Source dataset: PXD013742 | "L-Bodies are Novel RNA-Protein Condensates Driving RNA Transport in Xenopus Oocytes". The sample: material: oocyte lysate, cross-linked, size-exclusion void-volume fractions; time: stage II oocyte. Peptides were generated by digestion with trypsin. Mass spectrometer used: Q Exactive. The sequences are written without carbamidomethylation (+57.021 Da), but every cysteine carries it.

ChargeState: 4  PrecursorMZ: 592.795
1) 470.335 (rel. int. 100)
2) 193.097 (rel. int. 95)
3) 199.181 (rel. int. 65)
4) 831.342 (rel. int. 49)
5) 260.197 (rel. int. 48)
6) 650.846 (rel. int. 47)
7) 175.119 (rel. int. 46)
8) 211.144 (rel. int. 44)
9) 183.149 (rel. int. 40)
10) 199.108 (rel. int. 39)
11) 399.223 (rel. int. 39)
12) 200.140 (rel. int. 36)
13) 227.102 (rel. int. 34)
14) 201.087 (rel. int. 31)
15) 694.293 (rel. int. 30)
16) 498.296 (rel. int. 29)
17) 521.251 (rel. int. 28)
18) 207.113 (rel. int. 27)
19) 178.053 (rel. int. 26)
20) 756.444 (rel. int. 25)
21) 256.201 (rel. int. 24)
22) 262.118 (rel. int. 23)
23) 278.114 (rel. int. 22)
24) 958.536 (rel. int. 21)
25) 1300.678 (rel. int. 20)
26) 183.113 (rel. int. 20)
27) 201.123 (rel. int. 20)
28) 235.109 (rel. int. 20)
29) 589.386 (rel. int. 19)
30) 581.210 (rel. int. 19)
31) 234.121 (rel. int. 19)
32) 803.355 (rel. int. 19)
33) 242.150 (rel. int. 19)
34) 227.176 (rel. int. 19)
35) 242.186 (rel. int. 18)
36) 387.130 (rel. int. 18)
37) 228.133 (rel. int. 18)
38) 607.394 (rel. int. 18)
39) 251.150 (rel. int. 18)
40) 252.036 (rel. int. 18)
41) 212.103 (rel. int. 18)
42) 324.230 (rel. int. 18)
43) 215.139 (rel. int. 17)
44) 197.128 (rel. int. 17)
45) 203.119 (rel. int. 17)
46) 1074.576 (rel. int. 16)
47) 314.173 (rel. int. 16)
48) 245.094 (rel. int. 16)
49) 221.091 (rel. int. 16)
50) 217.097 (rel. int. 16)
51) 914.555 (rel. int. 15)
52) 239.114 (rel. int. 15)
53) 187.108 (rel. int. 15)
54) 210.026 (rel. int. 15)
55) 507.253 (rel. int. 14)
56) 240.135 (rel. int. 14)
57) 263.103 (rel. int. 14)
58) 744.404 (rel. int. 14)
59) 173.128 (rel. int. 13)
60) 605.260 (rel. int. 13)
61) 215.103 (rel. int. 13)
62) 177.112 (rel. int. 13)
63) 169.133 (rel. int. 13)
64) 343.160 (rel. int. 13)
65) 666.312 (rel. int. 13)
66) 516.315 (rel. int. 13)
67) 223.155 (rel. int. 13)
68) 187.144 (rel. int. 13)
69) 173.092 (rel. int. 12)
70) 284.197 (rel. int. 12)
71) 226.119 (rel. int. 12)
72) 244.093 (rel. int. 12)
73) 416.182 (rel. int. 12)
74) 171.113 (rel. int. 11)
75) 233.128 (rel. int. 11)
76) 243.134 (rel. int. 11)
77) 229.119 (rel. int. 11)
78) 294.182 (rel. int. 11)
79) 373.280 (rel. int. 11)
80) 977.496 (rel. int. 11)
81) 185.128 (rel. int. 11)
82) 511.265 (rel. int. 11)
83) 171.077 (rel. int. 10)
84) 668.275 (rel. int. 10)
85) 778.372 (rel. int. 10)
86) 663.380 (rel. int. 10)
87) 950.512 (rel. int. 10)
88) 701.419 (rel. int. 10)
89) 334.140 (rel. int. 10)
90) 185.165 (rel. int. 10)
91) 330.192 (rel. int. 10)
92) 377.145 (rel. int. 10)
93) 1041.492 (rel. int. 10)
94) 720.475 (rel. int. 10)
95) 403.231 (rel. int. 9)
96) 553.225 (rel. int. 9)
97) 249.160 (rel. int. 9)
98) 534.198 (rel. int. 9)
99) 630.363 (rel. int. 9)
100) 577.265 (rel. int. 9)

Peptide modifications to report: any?
No, none to report.

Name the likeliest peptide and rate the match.
GYNFDALGVMPECGHLHPLLK
Estimated confidence: very high

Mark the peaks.
260.197 is y2, 373.280 is y3, 187.144 is y3(2+), 470.335 is y4, 607.394 is y5, 720.475 is y6, 914.555 is y8, 1074.576 is y9, 1300.678 is y11, 650.846 is y11(2+), 221.091 is b2, 668.275 is b6, 242.186 is y2-H2O, 193.097 is a2, 242.150 is int ALG, 324.230 is int PLL, 334.140 is int FDA, 377.145 is int NFD, 387.130 is int PEC, 581.210 is int PECGH, 694.293 is int PECGHL